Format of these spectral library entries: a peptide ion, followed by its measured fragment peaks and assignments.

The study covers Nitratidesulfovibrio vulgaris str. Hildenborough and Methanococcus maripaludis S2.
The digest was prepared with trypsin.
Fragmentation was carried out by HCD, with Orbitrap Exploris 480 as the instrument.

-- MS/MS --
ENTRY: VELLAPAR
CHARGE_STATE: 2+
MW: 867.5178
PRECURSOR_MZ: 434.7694
|m/z|Intensität (%)|Zuordnung|
|:---|:---|:---|
|102.06|8|imm E|
|110.07|14||
|112.09|1|imm R-NH3|
|120.08|5||
|129.10|7||
|130.09|2||
|136.08|7||
|141.10|1||
|147.11|2||
|157.13|3|internal LA-CO|
|158.09|2|y1-NH3|
|169.10|3||
|171.11|1||
|172.11|2||
|173.13|2||
|175.12|16|y1|
|183.08|1||
|183.11|3||
|185.13|2|internal LA|
|197.13|1||
|199.18|9|internal LL-CO|
|200.11|2||
|201.12|57|a2|
|207.63|1|y4^2|
|209.11|2||
|215.14|4|internal EL-CO|
|225.10|3||
|225.13|1|internal EL-H2O|
|227.18|6|internal LL|
|229.09|1||
|229.12|71|b2|
|233.17|2||
|240.14|1|internal APA|
|243.13|3|internal EL|
|261.16|2||
|283.18|1||
|298.22|1|internal LLA|
|303.21|3||
|304.18|2||
|322.19|5||
|325.20|1|y3-H2O|
|326.18|14|y3-NH3|
|336.12|1||
|338.21|4|internal ELL-H2O|
|342.20|15|b3|
|343.16|1||
|343.21|32|y3|
|356.22|1|internal ELL|
|368.12|1||
|392.20|1||
|397.22|4|y4-NH3|
|400.24|2||
|414.25|64|y4|
|414.32|2||
|418.24|1||
|425.75|4||
|426.25|5|precursor-NH3^2|
|442.28|1||
|471.33|1||
|481.32|1||
|499.32|2||
|510.30|1|y5-NH3|
|527.33|70|y5|
|539.27|2||
|545.35|1||
|556.36|1||
|566.29|1||
|579.29|2||
|609.26|2||
|640.42|100|y6|
|644.41|4||
|668.45|1||
|669.45|2||
|683.37|1||
|684.37|2||
|694.32|2||
|714.41|1||
|731.44|8||
|741.42|2||
|751.45|5|y7-H2O|
|769.46|25|y7|
|771.45|2||
How sure: 99%

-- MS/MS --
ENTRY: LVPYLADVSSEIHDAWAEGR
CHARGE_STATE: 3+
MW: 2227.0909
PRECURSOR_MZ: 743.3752
|m/z|Intensität (%)|Zuordnung|
|:---|:---|:---|
|102.06|2|imm E|
|104.61|2||
|110.07|9|imm H|
|120.08|2||
|129.10|2||
|136.08|10|imm Y|
|157.13|2||
|175.12|4|y1|
|185.13|2||
|185.14|2||
|185.17|65|a2|
|187.11|3|internal VS|
|213.16|22|b2|
|232.14|19|y2|
|233.13|92|internal PY-CO|
|249.16|6|internal YL-CO|
|261.12|91|internal PY|
|277.15|6|internal YL|
|286.14|3|internal ADV|
|300.16|8|internal LAD|
|332.16|3||
|361.18|7|y3|
|371.23|4||
|374.21|42|internal PYL|
|374.27|2||
|399.23|3||
|417.25|3||
|432.22|18|y4|
|445.25|12|internal PYLA|
|463.22|3|internal YLAD|
|471.22|21|y8^2|
|486.26|3||
|514.27|6||
|515.29|2||
|527.76|10|y9^2|
|542.27|4||
|554.26|2||
|560.27|22|internal PYLAD|
|571.24|3||
|589.25|4||
|592.28|2|y10^2|
|606.80|3||
|618.30|17|y5|
|631.34|4||
|635.80|10|y11^2|
|659.34|8|internal PYLADV|
|664.31|5||
|670.30|2|y12-H2O^2|
|672.66|67|y18^3|
|679.31|30|y12^2|
|684.32|3||
|689.34|31|y6|
|700.34|2||
|702.34|5||
|728.85|34|y13^2|
|746.38|3||
|768.35|2||
|777.86|3|y14-NH3^2|
|786.36|42|y14^2|
|804.37|42|y7|
|812.88|4|y15-H2O^2|
|815.41|3||
|821.88|82|y15^2|
|822.17|2||
|839.40|2||
|840.39|2||
|869.42|5|y16-H2O^2|
|878.42|100|y16^2|
|879.91|6||
|941.43|49|y8|
|941.66|2||
|943.44|3||
|944.44|5||
|950.96|2|y17-H2O^2|
|951.44|3|y17-NH3^2|
|952.47|5||
|954.42|3||
|959.95|38|y17^2|
|962.45|7||
|999.47|3|y18-H2O^2|
|999.98|5|y18-H2O^2+i|
|1008.22|2||
|1008.48|48|y18^2|
|1047.55|2||
|1054.51|22|y9|
|1067.51|4||
|1075.54|4||
|1076.52|2||
|1183.55|11|y10|
|1211.54|2||
|1212.60|3||
|1230.57|2||
|1270.59|14|y11|
|1324.62|2||
|1327.64|2||
|1357.62|29|y12|
|1456.70|8|y13|
|1524.73|2||
|1571.73|6|y14|
|1642.76|5|y15|
How sure: 99%

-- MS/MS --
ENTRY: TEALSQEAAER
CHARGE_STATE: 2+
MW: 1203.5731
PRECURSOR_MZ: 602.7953
|m/z|Intensität (%)|Zuordnung|
|:---|:---|:---|
|104.05|3||
|110.07|100||
|110.08|4||
|129.10|18||
|130.09|4||
|136.08|5||
|145.10|3||
|147.11|11||
|157.13|4||
|169.10|5||
|173.09|7||
|173.13|4||
|175.12|24|y1|
|187.15|3||
|201.09|4||
|201.12|5||
|203.10|20|a2|
|215.14|4||
|231.10|33|b2|
|254.15|4||
|255.15|20||
|258.15|6||
|260.20|10||
|269.11|6||
|272.13|3||
|272.17|29||
|302.14|27|b3|
|320.12|5||
|326.17|8||
|329.19|4||
|338.13|4||
|344.15|5||
|344.19|5||
|361.25|8||
|369.18|6||
|370.18|8||
|372.12|7||
|373.17|10||
|374.18|15||
|375.19|3||
|386.19|4||
|403.21|14||
|428.09|28||
|442.25|4||
|445.12|37||
|446.24|6|y4|
|459.26|12||
|460.26|34||
|473.11|63||
|475.11|7||
|486.24|11||
|486.73|9||
|489.24|7||
|501.71|9||
|502.22|9||
|504.26|21||
|505.71|3||
|514.22|33||
|531.76|5||
|551.75|6||
|552.26|12||
|564.25|16||
|567.28|4||
|575.28|12|y5|
|580.25|9||
|584.32|8||
|584.74|8||
|585.37|10||
|586.19|13||
|588.26|10||
|588.76|11||
|593.24|19||
|593.74|25||
|600.29|3||
|618.30|67||
|620.30|5||
|629.28|7||
|700.23|7||
|703.34|12|y6|
|714.36|4||
|731.39|69||
|742.36|5||
|766.39|4||
|783.27|9||
|790.37|50|y7|
|800.41|8||
|801.29|6||
|834.40|12||
|835.41|8||
|835.90|12||
|866.37|20||
|890.38|7||
|903.46|18|y8|
|907.40|5||
|974.50|34|y9|
|1000.50|5||
|1038.45|10||
|1039.43|10||
|1050.42|3||
|1066.43|31||
How sure: 99%